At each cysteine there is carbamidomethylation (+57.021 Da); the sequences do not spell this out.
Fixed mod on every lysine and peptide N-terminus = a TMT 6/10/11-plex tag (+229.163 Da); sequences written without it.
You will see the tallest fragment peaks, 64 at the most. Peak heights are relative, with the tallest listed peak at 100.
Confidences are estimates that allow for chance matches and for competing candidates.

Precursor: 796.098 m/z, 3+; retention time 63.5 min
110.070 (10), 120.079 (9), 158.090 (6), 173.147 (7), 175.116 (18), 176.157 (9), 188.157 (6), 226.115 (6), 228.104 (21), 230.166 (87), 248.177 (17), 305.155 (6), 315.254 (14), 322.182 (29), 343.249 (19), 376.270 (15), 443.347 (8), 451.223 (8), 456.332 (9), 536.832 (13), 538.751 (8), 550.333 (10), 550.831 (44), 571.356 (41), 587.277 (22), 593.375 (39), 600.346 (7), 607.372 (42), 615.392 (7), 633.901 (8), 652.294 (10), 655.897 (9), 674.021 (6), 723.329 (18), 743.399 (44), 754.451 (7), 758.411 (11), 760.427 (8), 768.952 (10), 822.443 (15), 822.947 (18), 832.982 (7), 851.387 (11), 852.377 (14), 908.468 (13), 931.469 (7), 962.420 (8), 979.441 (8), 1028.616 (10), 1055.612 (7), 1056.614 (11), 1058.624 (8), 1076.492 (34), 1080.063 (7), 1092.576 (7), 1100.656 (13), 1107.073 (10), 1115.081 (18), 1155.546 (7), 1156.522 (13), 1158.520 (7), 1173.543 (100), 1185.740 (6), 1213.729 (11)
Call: LLDGDKLPPQQAGSGEFR
Confidence in the match: very high, 99%
Modifications: only the fixed ones; Calculated mass: 2385.3058 Da; Intensity explained: 68%; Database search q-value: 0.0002; Protein's organism: Mus musculus; Stretches of unproven order: G4-D5, G13-G15
Identified fragments:
* 120.08 = immonium F
* 158.09 = y1-NH3
* 175.12 = y1
* 226.12 = y3++
* 230.17 = intact tag
* 305.16 = y2-NH3
* 315.25 = a1
* 322.18 = y2
* 343.25 = b1
* 451.22 = y3
* 456.33 = b2
* 538.75 = y10++
* 550.83 = b6++
* 571.36 = b3
* 587.28 = y11++
* 607.37 = b7++
* 652.29 = y6
* 655.90 = b8++
* 723.33 = y7
* 743.40 = b5
* 822.44 = y13++
* 822.95 = y13++ isotope
* 851.39 = y8
* 908.47 = y15++
* 962.42 = y9-NH3
* 979.44 = y9
* 1076.49 = y10
* 1100.66 = b6
* 1155.55 = y11-H2O
* 1156.52 = y11-NH3
* 1173.54 = y11
* 1185.74 = a7
* 1213.73 = b7

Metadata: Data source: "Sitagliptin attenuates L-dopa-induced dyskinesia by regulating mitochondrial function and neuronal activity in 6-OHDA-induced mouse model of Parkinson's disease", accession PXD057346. Material from Mus musculus was analysed. Sample conditions: run type: fraction series; material: striatum; mixed conditions: vehicle + L-dopa and sitagliptin + L-dopa; fraction: fraction 03. Protease: trypsin. Instrument used: Orbitrap Exploris 240. Fragmentation used: HCD.